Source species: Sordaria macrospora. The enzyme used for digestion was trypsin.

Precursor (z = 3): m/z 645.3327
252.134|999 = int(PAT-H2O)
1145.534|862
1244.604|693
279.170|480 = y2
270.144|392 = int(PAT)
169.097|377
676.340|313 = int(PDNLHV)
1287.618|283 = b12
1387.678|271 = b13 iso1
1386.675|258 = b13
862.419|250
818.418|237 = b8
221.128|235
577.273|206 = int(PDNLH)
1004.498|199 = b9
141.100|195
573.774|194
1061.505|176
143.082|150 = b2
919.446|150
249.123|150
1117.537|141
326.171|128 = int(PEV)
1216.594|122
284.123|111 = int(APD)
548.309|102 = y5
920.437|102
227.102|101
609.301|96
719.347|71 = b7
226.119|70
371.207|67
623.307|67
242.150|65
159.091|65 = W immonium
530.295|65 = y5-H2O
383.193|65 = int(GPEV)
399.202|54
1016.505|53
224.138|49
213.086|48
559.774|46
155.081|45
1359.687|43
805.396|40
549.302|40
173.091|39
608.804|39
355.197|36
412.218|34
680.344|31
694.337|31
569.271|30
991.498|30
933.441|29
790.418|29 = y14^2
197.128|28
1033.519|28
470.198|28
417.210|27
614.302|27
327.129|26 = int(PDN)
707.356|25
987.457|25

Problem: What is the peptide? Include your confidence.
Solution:
#1 AAPDNLHVWGPEVPATFL	very high, 99%

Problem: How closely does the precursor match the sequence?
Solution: m/z calculated: 645.3317. Resulting error: +1.5 ppm.